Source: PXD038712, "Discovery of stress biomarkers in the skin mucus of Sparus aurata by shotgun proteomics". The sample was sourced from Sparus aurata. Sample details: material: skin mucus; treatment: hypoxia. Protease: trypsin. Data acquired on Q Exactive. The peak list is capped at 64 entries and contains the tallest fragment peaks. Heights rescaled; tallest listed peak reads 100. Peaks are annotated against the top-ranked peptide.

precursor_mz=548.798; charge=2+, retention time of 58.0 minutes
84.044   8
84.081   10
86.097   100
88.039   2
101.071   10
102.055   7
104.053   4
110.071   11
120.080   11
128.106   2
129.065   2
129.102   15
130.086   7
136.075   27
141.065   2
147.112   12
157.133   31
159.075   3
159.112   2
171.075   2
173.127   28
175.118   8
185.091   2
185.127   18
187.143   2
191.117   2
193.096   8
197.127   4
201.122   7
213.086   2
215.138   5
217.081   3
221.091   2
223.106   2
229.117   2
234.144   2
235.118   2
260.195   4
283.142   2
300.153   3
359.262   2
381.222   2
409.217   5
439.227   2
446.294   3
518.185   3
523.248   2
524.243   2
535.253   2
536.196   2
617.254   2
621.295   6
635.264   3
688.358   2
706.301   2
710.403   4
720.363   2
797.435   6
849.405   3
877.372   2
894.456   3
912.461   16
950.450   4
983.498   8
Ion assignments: 147.112 is y1 +K; 260.195 is y2 +I; 359.262 is y3 +V; 446.294 is y4 +S; 710.403 is y6 +YT; 797.435 is y7 +S; 912.461 is y8 +D; 983.498 is y9 +A; 185.127 is b2 +LA; 300.153 is b3 +D; 129.102 is y1-H2O; 130.086 is y1-NH3; 894.456 is y8-H2O; 157.133 is a2; 84.081 is immonium K-NH3; 86.097 is immonium L/I; 88.039 is immonium D; 136.075 is immonium Y
Call: LADSYTSVIK - almost certain, 99%
Intensity explained: 58% | Bonds covered: 8 of 9 | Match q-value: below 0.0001 | Taxon: Sparus aurata | Measured neutral mass: 1095.581 Da | Stretches of unproven order: Y5-T6